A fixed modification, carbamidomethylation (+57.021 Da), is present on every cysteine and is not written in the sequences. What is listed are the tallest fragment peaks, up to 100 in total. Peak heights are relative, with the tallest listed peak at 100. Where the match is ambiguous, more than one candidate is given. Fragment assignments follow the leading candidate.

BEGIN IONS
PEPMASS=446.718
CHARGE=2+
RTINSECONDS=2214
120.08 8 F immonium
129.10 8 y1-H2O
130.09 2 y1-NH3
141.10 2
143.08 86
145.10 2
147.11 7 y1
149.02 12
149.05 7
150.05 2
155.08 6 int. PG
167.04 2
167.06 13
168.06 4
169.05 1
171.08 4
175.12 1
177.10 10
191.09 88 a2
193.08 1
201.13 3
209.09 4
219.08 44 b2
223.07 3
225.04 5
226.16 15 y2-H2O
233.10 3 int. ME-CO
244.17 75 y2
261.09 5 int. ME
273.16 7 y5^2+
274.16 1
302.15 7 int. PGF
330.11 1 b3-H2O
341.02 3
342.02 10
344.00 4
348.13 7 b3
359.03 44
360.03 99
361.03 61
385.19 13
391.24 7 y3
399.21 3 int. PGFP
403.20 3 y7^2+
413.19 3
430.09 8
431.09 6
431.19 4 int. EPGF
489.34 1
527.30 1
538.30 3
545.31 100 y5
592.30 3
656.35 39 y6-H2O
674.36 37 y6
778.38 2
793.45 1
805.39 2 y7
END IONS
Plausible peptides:
1. SMEPGFPK (99%)
Modified residues: none
Share of listed intensity explained: 53%
Taxon: Homo sapiens
Observed mass: 891.421 Da
Residues the ladder does not order: P4-G5

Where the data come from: The analysed material came from Homo sapiens. The fragmentation method was HCD.